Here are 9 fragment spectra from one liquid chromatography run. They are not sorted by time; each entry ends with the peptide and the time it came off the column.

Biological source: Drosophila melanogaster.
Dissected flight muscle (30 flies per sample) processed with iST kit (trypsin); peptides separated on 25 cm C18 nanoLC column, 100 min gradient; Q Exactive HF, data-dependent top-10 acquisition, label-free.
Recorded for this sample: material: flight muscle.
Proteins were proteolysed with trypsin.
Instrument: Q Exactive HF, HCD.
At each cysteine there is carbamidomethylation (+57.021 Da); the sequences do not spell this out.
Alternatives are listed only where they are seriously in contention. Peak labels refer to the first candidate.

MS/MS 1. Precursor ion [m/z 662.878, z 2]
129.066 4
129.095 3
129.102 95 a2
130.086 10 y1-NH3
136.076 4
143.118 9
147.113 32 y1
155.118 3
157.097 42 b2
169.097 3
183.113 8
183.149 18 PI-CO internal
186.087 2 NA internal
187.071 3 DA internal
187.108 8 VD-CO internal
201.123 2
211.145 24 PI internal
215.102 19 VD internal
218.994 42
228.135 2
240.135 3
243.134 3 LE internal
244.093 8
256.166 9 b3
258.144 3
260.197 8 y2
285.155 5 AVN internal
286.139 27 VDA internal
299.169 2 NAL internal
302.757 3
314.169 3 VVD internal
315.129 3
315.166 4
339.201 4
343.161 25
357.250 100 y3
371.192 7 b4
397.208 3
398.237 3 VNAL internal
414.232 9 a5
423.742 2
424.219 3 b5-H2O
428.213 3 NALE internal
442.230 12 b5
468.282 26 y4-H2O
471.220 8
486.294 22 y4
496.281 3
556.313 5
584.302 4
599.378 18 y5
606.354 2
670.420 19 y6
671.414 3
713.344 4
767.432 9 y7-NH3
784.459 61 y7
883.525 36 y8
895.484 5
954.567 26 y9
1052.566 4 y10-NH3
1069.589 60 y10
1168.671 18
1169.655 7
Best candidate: GVVDAVNALEPIK [confident, 99%]
RT: 59.1 min

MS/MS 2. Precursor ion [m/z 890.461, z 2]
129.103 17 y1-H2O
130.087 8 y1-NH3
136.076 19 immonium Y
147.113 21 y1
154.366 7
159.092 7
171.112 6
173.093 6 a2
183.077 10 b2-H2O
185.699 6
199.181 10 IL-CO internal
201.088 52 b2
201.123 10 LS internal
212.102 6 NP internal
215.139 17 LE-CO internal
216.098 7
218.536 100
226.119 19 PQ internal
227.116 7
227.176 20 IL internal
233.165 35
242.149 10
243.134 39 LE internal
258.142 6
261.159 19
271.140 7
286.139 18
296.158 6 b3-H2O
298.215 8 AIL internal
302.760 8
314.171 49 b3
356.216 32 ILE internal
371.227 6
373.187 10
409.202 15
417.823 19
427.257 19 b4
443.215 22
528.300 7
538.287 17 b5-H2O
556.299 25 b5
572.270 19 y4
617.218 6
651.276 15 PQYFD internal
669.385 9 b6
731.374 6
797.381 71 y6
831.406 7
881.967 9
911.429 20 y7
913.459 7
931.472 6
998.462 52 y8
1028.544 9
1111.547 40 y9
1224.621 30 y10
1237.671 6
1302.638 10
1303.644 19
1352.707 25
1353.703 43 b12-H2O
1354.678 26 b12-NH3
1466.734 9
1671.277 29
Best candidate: EAILEILSNPQYFDK [confident, 99%]
RT: 74.3 min

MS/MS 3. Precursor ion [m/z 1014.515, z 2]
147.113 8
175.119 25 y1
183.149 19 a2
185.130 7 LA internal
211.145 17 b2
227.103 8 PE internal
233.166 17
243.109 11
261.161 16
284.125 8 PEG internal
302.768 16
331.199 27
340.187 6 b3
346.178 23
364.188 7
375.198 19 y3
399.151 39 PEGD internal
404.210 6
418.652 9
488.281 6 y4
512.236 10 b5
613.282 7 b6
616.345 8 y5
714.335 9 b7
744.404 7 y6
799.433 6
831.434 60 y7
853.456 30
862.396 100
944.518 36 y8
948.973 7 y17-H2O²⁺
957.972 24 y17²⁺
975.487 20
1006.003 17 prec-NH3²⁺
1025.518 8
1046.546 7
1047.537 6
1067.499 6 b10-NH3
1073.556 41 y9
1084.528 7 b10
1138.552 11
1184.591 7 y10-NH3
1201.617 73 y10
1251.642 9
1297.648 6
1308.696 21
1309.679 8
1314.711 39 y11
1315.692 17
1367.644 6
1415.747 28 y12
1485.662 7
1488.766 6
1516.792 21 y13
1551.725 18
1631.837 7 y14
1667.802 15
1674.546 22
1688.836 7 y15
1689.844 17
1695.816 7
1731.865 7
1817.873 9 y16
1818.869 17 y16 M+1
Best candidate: LPEGDTTLQEISQQLAER [confident, 99%]
RT: 66.9 min

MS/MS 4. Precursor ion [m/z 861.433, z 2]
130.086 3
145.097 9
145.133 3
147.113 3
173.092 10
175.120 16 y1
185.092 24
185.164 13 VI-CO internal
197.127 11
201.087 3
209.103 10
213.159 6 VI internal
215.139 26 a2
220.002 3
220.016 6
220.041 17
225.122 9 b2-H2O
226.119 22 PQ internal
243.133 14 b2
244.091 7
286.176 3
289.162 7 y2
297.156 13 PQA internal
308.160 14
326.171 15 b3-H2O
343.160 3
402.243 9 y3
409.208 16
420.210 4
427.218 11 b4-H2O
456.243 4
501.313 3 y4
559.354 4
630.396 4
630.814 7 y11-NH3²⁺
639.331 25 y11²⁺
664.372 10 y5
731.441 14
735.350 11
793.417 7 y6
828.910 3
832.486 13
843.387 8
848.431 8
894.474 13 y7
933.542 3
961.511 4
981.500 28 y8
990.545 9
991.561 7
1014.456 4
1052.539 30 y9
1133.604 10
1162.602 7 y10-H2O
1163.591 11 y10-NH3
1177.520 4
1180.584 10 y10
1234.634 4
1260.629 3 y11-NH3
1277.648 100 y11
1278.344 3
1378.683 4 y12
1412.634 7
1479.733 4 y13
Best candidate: ELTTPQASTEYVINR [fairly confident, 90%]
RT: 49.8 min

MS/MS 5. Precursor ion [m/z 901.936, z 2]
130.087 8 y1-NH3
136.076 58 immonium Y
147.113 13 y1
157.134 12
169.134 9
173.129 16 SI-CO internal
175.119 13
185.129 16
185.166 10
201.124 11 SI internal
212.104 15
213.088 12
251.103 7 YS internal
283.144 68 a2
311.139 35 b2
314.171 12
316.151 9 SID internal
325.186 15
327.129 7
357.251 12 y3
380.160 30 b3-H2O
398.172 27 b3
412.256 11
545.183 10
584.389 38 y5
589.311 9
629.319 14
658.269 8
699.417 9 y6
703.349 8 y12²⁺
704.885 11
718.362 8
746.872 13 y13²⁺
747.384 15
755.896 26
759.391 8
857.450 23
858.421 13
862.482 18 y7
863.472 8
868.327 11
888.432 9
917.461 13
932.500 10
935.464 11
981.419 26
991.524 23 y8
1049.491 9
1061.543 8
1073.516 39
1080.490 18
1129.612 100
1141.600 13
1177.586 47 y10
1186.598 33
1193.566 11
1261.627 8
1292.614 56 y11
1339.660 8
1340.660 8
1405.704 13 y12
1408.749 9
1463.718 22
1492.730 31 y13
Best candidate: FYSIDGEEYDARPIK [confident, 99%]
RT: 50.3 min

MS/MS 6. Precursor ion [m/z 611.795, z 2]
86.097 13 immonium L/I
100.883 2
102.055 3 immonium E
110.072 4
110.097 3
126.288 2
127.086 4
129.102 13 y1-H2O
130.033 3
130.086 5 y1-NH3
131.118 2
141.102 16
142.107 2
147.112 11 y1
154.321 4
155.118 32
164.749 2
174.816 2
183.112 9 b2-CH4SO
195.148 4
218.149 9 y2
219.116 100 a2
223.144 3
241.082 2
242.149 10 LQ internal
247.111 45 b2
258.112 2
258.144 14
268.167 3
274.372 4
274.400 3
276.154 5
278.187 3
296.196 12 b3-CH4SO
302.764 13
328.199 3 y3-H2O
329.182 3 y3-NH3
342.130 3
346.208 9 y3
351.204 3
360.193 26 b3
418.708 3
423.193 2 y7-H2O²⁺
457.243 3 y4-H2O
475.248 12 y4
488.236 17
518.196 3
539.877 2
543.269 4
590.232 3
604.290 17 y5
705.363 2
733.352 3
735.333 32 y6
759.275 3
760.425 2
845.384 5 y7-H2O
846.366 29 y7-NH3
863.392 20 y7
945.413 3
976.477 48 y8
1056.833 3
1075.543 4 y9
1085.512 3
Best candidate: M[Oxidation]VLQMEEQAK [confident, 99%]
RT: 37.5 min

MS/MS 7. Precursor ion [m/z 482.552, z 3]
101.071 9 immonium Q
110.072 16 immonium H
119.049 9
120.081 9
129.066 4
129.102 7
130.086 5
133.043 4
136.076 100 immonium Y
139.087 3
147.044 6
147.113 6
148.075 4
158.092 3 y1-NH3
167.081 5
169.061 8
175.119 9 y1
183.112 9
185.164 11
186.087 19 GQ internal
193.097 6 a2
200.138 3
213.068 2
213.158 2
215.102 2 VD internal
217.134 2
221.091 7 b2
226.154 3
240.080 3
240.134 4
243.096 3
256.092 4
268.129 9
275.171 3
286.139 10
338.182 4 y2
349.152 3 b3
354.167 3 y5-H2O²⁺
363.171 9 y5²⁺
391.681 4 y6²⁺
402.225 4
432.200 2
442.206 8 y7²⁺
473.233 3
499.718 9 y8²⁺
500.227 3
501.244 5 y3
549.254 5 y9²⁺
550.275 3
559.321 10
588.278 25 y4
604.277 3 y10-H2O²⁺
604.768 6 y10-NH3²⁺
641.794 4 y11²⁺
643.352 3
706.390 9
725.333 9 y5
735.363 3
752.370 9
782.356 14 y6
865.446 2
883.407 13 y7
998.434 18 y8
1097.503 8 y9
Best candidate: YGQVDTGHSYYR [confident, 99%]
RT: 36.2 min

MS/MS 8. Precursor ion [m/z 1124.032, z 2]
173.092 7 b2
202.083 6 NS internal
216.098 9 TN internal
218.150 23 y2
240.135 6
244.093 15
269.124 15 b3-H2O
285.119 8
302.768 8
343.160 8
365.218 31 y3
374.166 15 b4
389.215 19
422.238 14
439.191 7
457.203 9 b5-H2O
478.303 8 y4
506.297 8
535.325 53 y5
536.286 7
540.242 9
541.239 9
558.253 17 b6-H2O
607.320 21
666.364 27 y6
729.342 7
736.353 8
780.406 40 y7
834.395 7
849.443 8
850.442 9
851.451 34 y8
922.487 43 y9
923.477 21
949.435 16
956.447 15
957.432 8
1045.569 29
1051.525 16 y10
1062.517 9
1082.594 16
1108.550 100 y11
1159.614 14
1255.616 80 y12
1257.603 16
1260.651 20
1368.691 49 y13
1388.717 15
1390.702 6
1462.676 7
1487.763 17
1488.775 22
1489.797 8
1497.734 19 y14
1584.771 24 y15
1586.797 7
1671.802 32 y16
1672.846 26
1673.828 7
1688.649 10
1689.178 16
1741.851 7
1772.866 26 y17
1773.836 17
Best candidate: ATNSTTSSELFGEAANMGLFAK [confident, 99%]
RT: 69.5 min

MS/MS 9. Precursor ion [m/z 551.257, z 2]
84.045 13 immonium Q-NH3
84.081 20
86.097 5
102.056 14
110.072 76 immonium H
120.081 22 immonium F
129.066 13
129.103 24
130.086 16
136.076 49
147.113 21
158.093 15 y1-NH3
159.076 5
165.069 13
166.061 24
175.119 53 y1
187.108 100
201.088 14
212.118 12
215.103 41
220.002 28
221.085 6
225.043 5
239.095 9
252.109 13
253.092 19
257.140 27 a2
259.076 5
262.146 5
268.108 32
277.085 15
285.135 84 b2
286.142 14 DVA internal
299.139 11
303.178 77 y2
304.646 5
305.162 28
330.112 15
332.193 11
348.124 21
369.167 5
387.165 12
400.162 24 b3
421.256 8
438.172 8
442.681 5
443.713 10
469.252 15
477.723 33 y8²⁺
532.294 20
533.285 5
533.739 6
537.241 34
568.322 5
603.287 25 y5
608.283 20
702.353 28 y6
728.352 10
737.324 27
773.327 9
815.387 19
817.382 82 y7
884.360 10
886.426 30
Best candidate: FHDVANDQR [confident, 99%]
RT: 19.5 min